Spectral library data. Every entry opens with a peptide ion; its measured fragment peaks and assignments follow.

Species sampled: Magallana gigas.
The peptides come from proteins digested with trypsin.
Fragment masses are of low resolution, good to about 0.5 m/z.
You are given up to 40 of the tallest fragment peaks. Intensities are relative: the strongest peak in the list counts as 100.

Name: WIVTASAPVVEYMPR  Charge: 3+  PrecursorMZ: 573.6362
556.32,100 | 495.88,83 (y8++) | 566.25,82 (y4+) | 555.34,81 | 658.59,71 (b6+ or b12++) |
695.33,60 (y5+) | 427.28,52 | 564.53,49 | 561.91,49 | 746.56,48 |
545.27,48 | 739.06,46 | 724.05,45 | 794.40,43 (y6+) | 659.41,43 |
512.70,39 (b10++) | 710.54,39 (y13++) | 759.57,39 | 885.51,37 | 272.26,36 (y2+ or a2+) |
925.47,32 (b9+) | 397.58,32 | 399.31,31 (b3+) | 403.31,31 (y3+) | 513.37,29 |
560.94,28 | 729.27,27 (b7+) | 425.34,26 | 426.28,25 | 463.33,24 (b9++) |
557.33,23 | 518.30,22 | 563.66,22 | 552.44,20 | 565.44,20 |
413.75,19 (b8++) | 529.34,19 | 327.26,19 | 488.32,19 | 567.20,19 (y4+ iso1)
Confidence: firm

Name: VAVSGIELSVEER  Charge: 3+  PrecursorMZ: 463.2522
545.47,100 | 536.82,91 | 457.16,77 (precursor-H2O+++) | 452.46,48 | 451.53,44 |
433.30,43 (y3+) | 454.58,42 | 446.30,37 | 448.49,35 | 601.76,35 |
602.47,33 | 445.24,29 | 385.40,27 (b8++) | 428.66,25 (b9++) | 593.98,24 |
300.23,23 | 453.69,23 | 619.34,23 (y5+) | 366.95,22 (y6++) | 272.30,21 |
620.57,21 | 302.85,21 | 609.51,20 (y11++) | 255.23,20 | 472.52,19 |
656.38,18 (b7+) | 436.53,18 | 527.48,18 (b6+) | 532.30,17 (y4+) | 530.69,17 |
622.13,16 | 481.45,15 | 740.50,15 | 429.34,15 | 442.84,15 |
559.84,15 (y10++) | 416.62,15 | 457.92,14 | 437.41,14 | 432.49,14
Confidence: firm